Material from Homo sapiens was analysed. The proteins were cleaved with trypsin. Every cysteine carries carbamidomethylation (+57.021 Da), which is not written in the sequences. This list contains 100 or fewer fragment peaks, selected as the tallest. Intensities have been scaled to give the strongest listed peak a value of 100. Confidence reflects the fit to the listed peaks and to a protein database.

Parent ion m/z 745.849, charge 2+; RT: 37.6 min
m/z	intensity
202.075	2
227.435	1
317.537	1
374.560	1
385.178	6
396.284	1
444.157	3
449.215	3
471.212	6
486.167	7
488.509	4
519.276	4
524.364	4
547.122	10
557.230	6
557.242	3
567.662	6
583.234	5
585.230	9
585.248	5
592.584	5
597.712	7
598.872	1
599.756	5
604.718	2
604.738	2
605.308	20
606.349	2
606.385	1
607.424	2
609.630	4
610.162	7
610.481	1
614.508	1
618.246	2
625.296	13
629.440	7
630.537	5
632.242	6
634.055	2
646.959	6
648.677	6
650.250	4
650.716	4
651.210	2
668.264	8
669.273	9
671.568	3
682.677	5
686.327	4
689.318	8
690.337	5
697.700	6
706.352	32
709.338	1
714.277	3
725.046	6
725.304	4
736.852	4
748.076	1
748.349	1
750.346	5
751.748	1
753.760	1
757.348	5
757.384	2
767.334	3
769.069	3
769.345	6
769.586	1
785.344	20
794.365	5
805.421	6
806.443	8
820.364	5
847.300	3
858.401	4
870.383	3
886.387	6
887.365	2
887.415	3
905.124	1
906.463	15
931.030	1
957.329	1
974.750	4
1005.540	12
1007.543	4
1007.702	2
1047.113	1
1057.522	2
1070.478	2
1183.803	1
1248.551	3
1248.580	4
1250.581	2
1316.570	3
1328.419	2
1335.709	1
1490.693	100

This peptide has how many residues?
The peptide has 12 residues.

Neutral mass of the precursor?
Subtract 1.00728 from the m/z and multiply the result by 2: 1489.683 Da.

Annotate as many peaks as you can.
| m/z | ion |
|---|---|
| 605.308 | y5 |
| 706.352 | y6 +T |
| 805.421 | y7 +V |
| 906.463 | y8 +T |
| 1005.540 | y9 +V |
| 1248.580 | y10 +Y[Phospho] |
| 689.318 | y11++ +E |
| 486.167 | b3 +IEY[Phospho] |
| 585.230 | b4 +V |
| 785.344 | b6 +TV |
| 886.387 | b7 +T |
| 1316.570 | b11 |
| 668.264 | b5-H2O |
| 767.334 | b6-H2O |
| 757.348 | a6 |
| 858.401 | a7 |
| 736.852 | p-H2O++ |
| 1490.693 | p |

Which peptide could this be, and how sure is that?
IEY[Phospho]VTVTPEGFR 99%

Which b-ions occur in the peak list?
b3, b4, b6, b7 and b11.

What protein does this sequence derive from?
Transcription elongation factor SPT6 (SUPT6H, Q7KZ85), residues 1484 to 1495.

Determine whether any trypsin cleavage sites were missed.
Zero missed sites.